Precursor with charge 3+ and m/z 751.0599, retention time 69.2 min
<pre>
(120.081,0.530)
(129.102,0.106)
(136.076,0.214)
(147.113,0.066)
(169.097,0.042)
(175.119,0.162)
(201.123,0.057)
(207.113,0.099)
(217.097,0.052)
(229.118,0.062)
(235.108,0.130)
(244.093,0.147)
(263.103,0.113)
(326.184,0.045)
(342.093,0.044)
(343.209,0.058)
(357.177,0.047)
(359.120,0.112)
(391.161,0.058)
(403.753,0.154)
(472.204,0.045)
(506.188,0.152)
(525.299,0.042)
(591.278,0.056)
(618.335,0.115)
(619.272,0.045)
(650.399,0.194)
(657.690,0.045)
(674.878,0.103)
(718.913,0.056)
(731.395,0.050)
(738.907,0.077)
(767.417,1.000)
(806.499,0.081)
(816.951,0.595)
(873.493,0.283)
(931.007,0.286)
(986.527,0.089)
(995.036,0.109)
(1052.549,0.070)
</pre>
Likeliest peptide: FDQDLVGQLWQDRPPIPAR
Confidence in the match: 99%
PTMs: none
Elemental formula: C102H155N29O29
Monoisotopic mass: 2250.1546 Da
Error: +1.5 ppm
Matched intensity: 87%
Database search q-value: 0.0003
Precursor neutral mass: 2250.158 Da
Stretches of unproven order: Q11-D12, P14-I16, P17-A18
Fragment annotation:
- 175.119: y1
- 343.209: y3
- 650.399: y6
- 806.499: y7
- 403.753: y7²⁺
- 525.299: y9²⁺
- 618.335: y10²⁺
- 674.878: y11²⁺
- 738.907: y12²⁺
- 767.417: y13²⁺
- 816.951: y14²⁺
- 873.493: y15²⁺
- 931.007: y16²⁺
- 995.036: y17²⁺
- 1052.549: y18²⁺
- 263.103: b2
- 391.161: b3
- 506.188: b4
- 619.272: b5
- 326.184: y3-NH3
- 986.527: y17-NH3²⁺
- 235.108: a2
- 591.278: a5
- 169.097: PA internal
- 201.123: DL-CO internal
- 229.118: DL internal
- 244.093: DQ internal
- 357.177: QDL internal
- 359.120: DQD internal
- 472.204: DQDL internal
- 120.081: imm. F

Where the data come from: Proteolytic enzyme: trypsin. Measured on Orbitrap Exploris 480 (HCD).